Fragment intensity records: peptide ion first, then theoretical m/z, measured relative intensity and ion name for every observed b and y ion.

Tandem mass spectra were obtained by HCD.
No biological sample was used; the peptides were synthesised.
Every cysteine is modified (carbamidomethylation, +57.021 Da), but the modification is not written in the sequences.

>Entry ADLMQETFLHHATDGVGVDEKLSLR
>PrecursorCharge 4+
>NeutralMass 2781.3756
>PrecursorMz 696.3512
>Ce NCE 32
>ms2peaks
175.119 <20> [y1]
187.071 <34> [b2]
300.155 <100> [b3]
308.711 <9> [y5++]
373.232 <19> [y6++]
375.235 <29> [y3]
430.745 <10> [y7++]
431.196 <9> [b4]
480.280 <7> [y8++]
488.319 <46> [y4]
508.790 <38> [y9++]
532.950 <9> [y15+++]
558.325 <7> [y10++]
559.254 <5> [b5]
578.636 <15> [y16+++]
586.835 <26> [y11++]
616.331 <11> [y17+++]
616.414 <15> [y5]
644.349 <11> [y12++]
665.353 <19> [y18+++]
694.873 <9> [y13++]
697.830 <10> [b12++]
699.036 <27> [y19+++]
730.391 <21> [y14++]
742.050 <40> [y20+++]
745.457 <29> [y6]
784.736 <33> [y21+++]
798.921 <45> [y15++]
828.416 <34> [y22+++]
860.484 <59> [y7]
867.450 <29> [y16++]
923.992 <10> [y17++]
959.552 <10> [y8]
997.526 <9> [y18++]
1016.573 <52> [y9]
1048.050 <17> [y19++]
1112.572 <19> [y20++]
1172.663 <15> [y11]
1287.690 <7> [y12]
1388.738 <9> [y13]
1459.775 <6> [y14]
END

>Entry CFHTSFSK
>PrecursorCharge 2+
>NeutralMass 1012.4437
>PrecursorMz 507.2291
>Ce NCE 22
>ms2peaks
147.113 <18> [y1]
234.145 <18> [y2]
308.106 <33> [b2]
353.680 <59> [y6++]
381.213 <6> [y3]
427.214 <12> [y7++]
445.165 <32> [b3]
468.245 <17> [y4]
546.213 <8> [b4]
569.293 <47> [y5]
633.245 <7> [b5]
706.352 <100> [y6]
780.313 <11> [b6]
853.420 <6> [y7]
867.345 <21> [b7]
END

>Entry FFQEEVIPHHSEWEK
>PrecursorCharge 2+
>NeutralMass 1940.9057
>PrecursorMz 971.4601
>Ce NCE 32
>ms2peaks
147.113 <7> [y1]
295.144 <14> [b2]
423.203 <18> [b3]
462.235 <9> [y3]
525.244 <5> [y8++]
552.245 <12> [b4]
591.277 <4> [y4]
678.309 <16> [y5]
681.288 <16> [b5]
760.362 <1> [y12++]
780.356 <13> [b6]
815.368 <31> [y6]
824.392 <4> [y13++]
893.440 <4> [b7]
897.926 <3> [y14++]
898.407 <3> [b14++]
952.427 <13> [y7]
1049.480 <100> [y8]
1127.552 <1> [b9]
1162.564 <19> [y9]
1261.632 <9> [y10]
1264.611 <1> [b10]
1390.675 <9> [y11]
1480.686 <1> [b12]
1519.718 <10> [y12]
1647.776 <1> [y13]
END

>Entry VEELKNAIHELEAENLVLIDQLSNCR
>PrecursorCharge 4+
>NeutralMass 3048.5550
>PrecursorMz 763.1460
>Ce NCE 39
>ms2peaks
175.119 <87> [y1]
225.100 <23> [y3++]
229.118 <52> [b2]
335.150 <17> [y2]
358.161 <36> [b3]
449.193 <32> [y3]
471.245 <11> [b4]
517.785 <13> [b9++]
536.225 <93> [y4]
582.306 <31> [b10++]
649.309 <47> [y5]
703.370 <34> [b12++]
738.888 <30> [b13++]
777.367 <54> [y6]
787.404 <14> [y13++]
803.410 <48> [b14++]
860.431 <100> [b15++]
892.394 <100> [y7]
916.973 <18> [b16++]
1005.478 <52> [y8]
1118.562 <42> [y9]
END